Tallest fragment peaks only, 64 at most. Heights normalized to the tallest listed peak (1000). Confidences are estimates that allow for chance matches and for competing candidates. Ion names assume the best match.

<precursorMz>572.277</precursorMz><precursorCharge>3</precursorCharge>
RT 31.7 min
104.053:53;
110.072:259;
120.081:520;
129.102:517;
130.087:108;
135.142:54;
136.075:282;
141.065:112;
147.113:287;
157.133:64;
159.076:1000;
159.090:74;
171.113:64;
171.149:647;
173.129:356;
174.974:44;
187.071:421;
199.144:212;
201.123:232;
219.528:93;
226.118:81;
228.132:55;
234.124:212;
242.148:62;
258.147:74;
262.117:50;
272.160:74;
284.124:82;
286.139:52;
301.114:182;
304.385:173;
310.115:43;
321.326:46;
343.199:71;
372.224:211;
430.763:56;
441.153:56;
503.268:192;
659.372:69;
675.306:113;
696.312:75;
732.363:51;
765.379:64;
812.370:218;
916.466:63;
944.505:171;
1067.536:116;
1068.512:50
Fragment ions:
m/z 147.113: y1 +K
m/z 372.224: y3 +PQ
m/z 503.268: y4 +M
m/z 675.306: y6 +GD
m/z 812.370: y7 +H
m/z 1067.536: y10 +AAI
m/z 187.071: b2 +DA
m/z 301.114: b3 +N
m/z 129.102: y1-H2O
m/z 130.087: y1-NH3
m/z 258.147: y2-NH3
m/z 159.076: a2
m/z 171.113: internal-VA
m/z 173.129: internal-TV-CO
m/z 201.123: internal-TV
m/z 226.118: internal-PQ
m/z 234.124: internal-NF-CO
m/z 242.148: internal-VAA
m/z 262.117: internal-NF
m/z 272.160: internal-TVA
m/z 310.115: internal-HGD
m/z 343.199: internal-TVAA
m/z 441.153: internal-HGDM
m/z 104.053: imm. M
m/z 110.072: imm. H
m/z 120.081: imm. F
Best candidate: DANFTVAAIHGDMPQK [99%]
Calculated mass: 1713.8145 Da; Cleavages seen: 8 of 15; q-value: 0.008

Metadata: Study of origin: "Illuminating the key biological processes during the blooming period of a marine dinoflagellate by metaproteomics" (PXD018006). The sample was sourced from Prorocentrum donghaiense. Metaproteomic comparison of field-collected cells of the bloom-forming marine dinoflagellate Prorocentrum donghaiense at non-bloom, mid-bloom and late-bloom stages, asking how high biomass growth is sustained under low CO2 and inorganic nutrients. The deposited runs appear to be high-pH fractions of peptide samples. Trypsin digestion, Strata-X C18 desalting, high-pH reversed-phase fractionation into 10 fractions, each analysed twice by nano-LC-MS/MS on a Q Exactive HF, data-dependent top-30 acquisition, label-free. Sample conditions: material: cells (field phytoplankton); setting: coastal sea, dinoflagellate bloom area; extract: tryptic peptides, high-pH reversed-phase fraction. Protease: trypsin. Recorded with HCD fragmentation (instrument: Q Exactive HF).